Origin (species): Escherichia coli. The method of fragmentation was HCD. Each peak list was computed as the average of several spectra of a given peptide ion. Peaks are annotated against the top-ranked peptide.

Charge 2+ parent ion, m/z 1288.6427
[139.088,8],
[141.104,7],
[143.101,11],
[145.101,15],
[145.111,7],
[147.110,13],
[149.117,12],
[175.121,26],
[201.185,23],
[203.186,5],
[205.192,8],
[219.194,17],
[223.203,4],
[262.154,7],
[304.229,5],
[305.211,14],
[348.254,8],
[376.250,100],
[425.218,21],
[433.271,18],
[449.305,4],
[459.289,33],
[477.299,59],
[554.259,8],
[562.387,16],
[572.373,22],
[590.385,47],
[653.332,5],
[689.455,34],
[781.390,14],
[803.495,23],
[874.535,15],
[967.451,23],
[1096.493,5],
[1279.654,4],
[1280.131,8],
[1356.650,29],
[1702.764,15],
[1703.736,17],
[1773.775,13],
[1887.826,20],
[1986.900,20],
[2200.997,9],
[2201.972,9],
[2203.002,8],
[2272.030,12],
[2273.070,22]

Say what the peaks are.
376.250 = b1; 477.299 = b2; 590.385 = b3; 689.455 = b4; 459.289 = b2-18; 1356.650 = y11; 175.121 = y1; 803.495 = b5; 967.451 = y8; 572.373 = b3-18; 425.218 = y3; 1887.826 = y17; 1986.900 = y18; 562.387 = a3; 874.535 = b6; 1702.764 = y15; 305.211 = whole tag; 781.390 = y6; 1773.775 = y16; 554.259 = y4; 348.254 = a1; 1280.131 = p-17^2; 262.154 = y2; 653.332 = y5; 1096.493 = y9; 449.305 = a2; 1279.654 = p-18^2

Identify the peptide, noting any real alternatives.
  (itraq8)-ATIVNAGSSDFLEGEQVEYSR	0.99

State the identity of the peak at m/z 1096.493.
At m/z 1096.493 the ion is y9, which denotes the last 9 residues (EGEQVEYSR), charge 1+.

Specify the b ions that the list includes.
b1, b2, b3, b4, b5 and b6.

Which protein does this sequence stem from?
DNA-directed RNA polymerase subunit beta' (rpoC, P0A8T7), residues 1264 to 1284.